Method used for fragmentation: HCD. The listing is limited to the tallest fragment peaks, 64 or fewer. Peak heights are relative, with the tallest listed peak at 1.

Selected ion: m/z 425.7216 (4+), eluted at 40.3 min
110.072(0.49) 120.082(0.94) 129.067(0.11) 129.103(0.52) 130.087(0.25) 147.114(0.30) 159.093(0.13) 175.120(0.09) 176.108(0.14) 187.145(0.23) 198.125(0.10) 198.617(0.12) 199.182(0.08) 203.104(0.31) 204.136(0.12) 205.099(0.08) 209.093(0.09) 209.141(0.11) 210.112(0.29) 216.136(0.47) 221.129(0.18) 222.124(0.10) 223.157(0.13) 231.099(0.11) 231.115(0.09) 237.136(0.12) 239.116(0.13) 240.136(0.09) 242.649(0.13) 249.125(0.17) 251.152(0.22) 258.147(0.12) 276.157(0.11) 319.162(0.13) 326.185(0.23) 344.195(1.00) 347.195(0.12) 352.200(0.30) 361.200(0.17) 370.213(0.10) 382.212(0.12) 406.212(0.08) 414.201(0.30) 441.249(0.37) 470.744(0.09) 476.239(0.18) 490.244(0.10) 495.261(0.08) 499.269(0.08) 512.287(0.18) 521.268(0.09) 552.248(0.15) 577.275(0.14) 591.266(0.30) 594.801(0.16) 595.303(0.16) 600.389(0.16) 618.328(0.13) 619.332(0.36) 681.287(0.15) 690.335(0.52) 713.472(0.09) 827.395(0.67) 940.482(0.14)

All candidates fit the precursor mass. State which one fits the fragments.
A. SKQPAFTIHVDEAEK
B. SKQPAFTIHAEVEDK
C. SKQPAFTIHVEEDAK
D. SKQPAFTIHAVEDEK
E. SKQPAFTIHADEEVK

Answer: A
b and y ion matches: 17 for A, 15 for B, 14 for C, 15 for D and 14 for E.

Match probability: 0.99
Peak labels:
147.114 → y1
276.157 → y2
347.195 → y3
476.239 → y4
591.266 → y5
690.335 → y6
827.395 → y7
414.201 → y7^2
940.482 → y8
470.744 → y8^2
521.268 → y9^2
594.801 → y10^2
216.136 → b2
344.195 → b3
441.249 → b4
221.129 → b4^2
512.287 → b5
129.103 → y1-H2O
130.087 → y1-NH3
258.147 → y2-H2O
198.125 → b2-H2O
326.185 → b3-H2O
495.261 → b5-NH3
209.141 → int HV-CO
223.157 → int IH-CO
231.115 → int FT-H2O
237.136 → int HV
249.125 → int FT
251.152 → int IH
352.200 → int TIH
499.269 → int FTIH
110.072 → immonium H
120.082 → immonium F
595.303 → y10^2 M+1